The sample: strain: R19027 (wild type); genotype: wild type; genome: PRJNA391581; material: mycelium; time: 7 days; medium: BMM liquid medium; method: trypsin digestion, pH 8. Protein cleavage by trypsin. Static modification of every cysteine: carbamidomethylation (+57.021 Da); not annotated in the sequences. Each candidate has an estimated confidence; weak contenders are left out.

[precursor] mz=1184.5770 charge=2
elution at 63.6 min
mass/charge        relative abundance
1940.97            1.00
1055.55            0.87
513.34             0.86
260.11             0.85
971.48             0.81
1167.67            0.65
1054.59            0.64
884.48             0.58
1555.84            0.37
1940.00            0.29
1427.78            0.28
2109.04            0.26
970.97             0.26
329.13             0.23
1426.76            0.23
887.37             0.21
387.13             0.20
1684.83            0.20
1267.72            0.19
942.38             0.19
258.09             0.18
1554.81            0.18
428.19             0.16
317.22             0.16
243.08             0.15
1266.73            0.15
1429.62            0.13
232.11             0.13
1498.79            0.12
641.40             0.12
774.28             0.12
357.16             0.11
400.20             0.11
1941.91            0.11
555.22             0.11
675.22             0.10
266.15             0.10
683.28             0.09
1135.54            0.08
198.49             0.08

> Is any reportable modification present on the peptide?
No reportable modification.

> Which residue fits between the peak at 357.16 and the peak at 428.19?
The spacing comes out at 71.03. That corresponds to alanine (A), residue mass 71.04.

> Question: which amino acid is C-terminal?
Lysine, i.e. K.

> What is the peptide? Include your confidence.
VCPAPCEGACVLGINEQPVGIK
Estimated confidence: 99%
Next best: n/a

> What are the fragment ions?
232.11 a2, 258.09 internal CP, 260.11 b2, 266.15 internal PAP, 317.22 y3, 329.13 internal CPA, 357.16 b3, 387.13 internal PCE, 400.20 a4, 428.19 b4, 513.34 y5, 555.22 internal PAPCE, 641.40 y6, 675.22 internal PCEGAC, 884.48 y8, 942.38 b9, 970.97 y18(2+), 1054.59 y10, 1167.67 y11, 1266.73 y12, 1426.76 y13, 1427.78 y13 iso1, 1940.97 y18, 2109.04 y20

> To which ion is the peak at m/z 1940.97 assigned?
Assignment for m/z 1940.97: y18, i.e. the last 18 residues (PCEGACVLGINEQPVGIK), charge 1+.

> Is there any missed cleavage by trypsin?
Missed cleavages: none.

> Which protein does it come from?
Glutamate synthase [NADH] (SMACR_02431, A0A8S8ZNE8), residues 1708 to 1729.